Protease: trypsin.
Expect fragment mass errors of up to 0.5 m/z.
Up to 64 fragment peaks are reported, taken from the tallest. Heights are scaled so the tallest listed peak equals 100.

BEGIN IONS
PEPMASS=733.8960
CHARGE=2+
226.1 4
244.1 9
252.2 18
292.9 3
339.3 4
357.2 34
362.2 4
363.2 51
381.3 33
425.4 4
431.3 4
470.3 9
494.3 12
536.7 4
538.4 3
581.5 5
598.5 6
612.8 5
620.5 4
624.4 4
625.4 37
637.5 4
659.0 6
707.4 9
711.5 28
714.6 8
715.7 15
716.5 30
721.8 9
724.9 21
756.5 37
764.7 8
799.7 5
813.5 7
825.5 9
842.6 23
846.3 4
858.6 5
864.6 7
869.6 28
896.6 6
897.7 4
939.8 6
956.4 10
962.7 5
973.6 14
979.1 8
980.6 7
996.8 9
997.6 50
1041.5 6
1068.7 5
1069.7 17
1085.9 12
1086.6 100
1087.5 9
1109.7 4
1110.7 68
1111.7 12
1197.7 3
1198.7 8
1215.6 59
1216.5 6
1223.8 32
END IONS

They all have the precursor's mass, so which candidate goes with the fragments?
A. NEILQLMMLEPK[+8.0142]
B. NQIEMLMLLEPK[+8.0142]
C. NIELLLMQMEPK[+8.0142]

A = NEILQLMMLEPK[+8.0142]. Ion matches (b and y): 19 for A, 8 for B and 9 for C.

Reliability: very strong
What each peak is:
b9: 1086.6
y9: 1110.7
b10: 1215.6
y8: 997.6
y5: 625.4
y6: 756.5
b3: 357.2
y3: 381.3
y10: 1223.8
y7: 869.6
b6: 711.5
b7: 842.6
prec-H2O^2: 724.9
y2: 252.2
b9-NH3: 1069.7
b8: 973.6
y4: 494.3
y9 M+1: 1111.7
b4: 470.3
b7-NH3: 825.5
b9 M+1: 1087.5
b2: 244.1
b10-NH3: 1198.7
y8-NH3: 980.6
b5: 598.5
b10 M+1: 1216.5
b5-NH3: 581.5
b9-H2O: 1068.7
b3-H2O: 339.3
b2-H2O: 226.1
b10-H2O: 1197.7